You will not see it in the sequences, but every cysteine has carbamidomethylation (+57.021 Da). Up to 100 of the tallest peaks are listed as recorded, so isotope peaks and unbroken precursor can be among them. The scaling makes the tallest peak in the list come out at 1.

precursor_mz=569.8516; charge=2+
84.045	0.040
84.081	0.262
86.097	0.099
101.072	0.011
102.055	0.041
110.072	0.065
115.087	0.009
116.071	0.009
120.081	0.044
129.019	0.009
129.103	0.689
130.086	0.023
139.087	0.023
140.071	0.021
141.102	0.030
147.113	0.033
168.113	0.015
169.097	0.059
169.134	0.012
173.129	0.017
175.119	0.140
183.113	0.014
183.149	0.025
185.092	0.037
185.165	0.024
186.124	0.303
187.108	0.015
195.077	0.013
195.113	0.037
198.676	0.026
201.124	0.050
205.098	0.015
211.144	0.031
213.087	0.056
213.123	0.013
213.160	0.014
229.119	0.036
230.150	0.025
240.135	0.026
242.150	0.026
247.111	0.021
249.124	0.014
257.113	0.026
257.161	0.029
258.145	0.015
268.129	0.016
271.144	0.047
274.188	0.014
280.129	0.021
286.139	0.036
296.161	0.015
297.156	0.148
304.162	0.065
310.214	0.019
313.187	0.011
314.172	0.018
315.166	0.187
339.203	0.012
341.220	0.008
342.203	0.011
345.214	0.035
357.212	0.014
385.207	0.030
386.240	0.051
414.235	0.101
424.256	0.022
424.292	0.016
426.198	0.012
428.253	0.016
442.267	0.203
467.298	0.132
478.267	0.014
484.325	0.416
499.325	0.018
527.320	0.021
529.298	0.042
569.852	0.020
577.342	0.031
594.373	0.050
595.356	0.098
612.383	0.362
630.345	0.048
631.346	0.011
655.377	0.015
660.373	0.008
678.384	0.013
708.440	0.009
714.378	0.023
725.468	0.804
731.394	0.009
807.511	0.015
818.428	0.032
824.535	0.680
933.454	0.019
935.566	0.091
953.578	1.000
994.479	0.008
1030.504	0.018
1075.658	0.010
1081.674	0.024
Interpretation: GKEVLQPIVR
Reliability: 0.99
Chemical formula: C51H91N15O14
Matched intensity: 72%
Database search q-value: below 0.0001
Order not fixed by the main ion series: P7-I8
Marked peaks:
ion	m/z
imm(E-H2O)	84.045
imm(K-NH3)	84.081
imm(L/I)	86.097
imm(Q)	101.072
imm(E)	102.055
b2-H2O	168.113
b2-NH3	169.097
y1	175.119
int(PI-CO)	183.149
int(VL-CO)	185.165
b2	186.124
int(EV-CO)	201.124
int(PI)	211.144
int(VL)	213.160
int(EV)	229.119
int(KE-CO)	230.150
int(KE-H2O)	240.135
int(LQ)	242.150
y2-NH3	257.161
int(KE)	258.145
y2	274.188
b3-H2O	297.156
int(PIV)	310.214
b3	315.166
int(LQP)	339.203
int(VLQ)	341.220
int(EVL)	342.203
int(KEV)	357.212
a4	386.240
b4	414.235
b8-H2O++	424.256
y4-NH3	467.298
y4	484.325
a5	499.325
b5	527.320
precursor++	569.852
y5-NH3	595.356
y5	612.383
b6	655.377
y6-NH3	708.440
y6	725.468
y7-NH3	807.511
y7	824.535
y8-H2O	935.566
y8	953.578
y9	1081.674

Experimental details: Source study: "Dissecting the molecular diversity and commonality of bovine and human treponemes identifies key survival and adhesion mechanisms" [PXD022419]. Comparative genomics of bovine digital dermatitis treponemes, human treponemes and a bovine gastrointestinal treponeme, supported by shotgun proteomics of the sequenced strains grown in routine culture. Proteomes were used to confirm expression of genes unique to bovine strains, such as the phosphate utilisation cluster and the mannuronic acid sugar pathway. The sample: organism: Treponema phagedenis; material: cell pellet. The protein sample was treated with trypsin for digestion. Analysis was carried out on Q Exactive.